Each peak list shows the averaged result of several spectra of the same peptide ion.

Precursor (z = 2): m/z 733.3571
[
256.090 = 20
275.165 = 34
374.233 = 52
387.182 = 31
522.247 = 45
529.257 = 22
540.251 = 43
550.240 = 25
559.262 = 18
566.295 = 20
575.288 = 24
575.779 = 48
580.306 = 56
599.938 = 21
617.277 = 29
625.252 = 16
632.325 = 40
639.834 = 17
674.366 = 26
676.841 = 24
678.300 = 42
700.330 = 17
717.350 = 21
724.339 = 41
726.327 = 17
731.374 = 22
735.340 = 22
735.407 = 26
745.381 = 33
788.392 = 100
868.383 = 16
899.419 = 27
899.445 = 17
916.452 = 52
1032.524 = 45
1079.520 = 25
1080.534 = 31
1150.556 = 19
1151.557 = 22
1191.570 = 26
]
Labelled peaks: y3 at 275.17; y4 at 374.23; y6 at 674.37; y7 at 731.37; y8 at 788.39; y9 at 916.45; y10 at 1079.52; y10 2+ at 540.25; y11 at 1150.56; y11 2+ at 575.78; y12 2+ at 632.33; b4 at 387.18; b5 at 550.24; b6 at 678.30; b7 at 735.34; y9-NH3 at 899.45; a5 at 522.25; prec-H2O 2+ at 724.34; y10 isotope at 1080.53; y11 isotope at 1151.56
Best candidate: N[Deamidated]SIAYQGGYHVGAK (confidence 99%)
Mods: deamidation on N1 | Chemical formula: C65H96N18O21 | Intensity explained: 60%

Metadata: This one is from Zea mays. Fragmentation | CID.